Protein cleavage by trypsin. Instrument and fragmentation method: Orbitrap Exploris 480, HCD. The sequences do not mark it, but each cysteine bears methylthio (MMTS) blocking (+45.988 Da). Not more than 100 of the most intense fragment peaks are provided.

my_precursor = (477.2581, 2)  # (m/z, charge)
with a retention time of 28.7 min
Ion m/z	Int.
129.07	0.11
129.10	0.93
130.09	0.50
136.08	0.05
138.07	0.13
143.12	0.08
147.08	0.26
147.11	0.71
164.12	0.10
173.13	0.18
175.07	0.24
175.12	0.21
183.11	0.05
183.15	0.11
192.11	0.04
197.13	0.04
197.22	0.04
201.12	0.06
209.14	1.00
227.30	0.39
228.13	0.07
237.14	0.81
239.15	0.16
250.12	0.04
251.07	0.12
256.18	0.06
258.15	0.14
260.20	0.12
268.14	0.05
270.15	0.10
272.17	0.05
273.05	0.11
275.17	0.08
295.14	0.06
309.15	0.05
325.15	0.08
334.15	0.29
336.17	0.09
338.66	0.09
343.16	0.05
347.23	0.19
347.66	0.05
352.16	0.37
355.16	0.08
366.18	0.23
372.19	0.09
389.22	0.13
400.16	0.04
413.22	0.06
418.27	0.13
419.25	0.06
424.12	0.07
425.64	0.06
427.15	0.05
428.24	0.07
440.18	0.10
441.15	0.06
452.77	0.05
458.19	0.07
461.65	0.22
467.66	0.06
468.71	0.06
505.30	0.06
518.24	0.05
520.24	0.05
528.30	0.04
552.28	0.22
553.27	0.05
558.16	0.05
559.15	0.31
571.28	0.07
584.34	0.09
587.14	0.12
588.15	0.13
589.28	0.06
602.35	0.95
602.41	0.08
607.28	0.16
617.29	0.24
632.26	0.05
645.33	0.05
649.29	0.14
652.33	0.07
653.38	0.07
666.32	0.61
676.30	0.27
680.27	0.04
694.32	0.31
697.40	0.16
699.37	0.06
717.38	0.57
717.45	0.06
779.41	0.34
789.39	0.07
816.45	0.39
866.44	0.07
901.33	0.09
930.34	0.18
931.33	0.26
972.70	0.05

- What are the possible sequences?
  * HVDPSASLK: very strong, 99%

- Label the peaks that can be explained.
  y_1-H2O at 129.10 | y_1-NH3 at 130.09 | y_1 at 147.11 | y_4-NH3^2+ at 201.12 | a_2 at 209.14 | b_2 at 237.14 | y_2 at 260.20 | b_6-H2O^2+ at 295.14 | b_3-H2O at 334.15 | b_7-H2O^2+ at 338.66 | PSAS internal at 343.16 | y_3 at 347.23 | b_7^2+ at 347.66 | b_3 at 352.16 | y_4 at 418.27 | y_5 at 505.30 | b_5-H2O at 518.24 | y_6-H2O at 584.34 | b_6-H2O at 589.28 | y_6 at 602.35 | b_6 at 607.28 | a_7 at 666.32 | b_7-H2O at 676.30 | b_7 at 694.32 | y_7-H2O at 699.37 | y_7 at 717.38 | b_8-H2O at 789.39 | y_8 at 816.45